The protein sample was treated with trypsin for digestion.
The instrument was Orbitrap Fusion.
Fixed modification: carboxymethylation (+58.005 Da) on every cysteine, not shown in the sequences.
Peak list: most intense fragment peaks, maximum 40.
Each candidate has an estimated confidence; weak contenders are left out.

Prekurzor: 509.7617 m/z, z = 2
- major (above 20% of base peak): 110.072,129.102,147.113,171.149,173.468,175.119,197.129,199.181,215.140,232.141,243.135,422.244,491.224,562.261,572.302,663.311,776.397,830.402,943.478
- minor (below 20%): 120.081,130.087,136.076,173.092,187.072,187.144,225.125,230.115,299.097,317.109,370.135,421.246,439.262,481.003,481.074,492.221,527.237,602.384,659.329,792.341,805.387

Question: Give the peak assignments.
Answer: 175.119 -> y1 | 232.141 -> y2 | 491.224 -> y5 | 562.261 -> y6 | 663.311 -> y7 | 776.397 -> y8 | 243.135 -> b2 | 225.125 -> b2-18 | 439.262 -> b4-18 | 215.140 -> a2 | 173.092 -> TA internal | 230.115 -> TAG internal | 317.109 -> GSDG internal

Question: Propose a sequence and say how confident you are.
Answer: ELLTAGSDGR
ID confidence: almost certain, 99%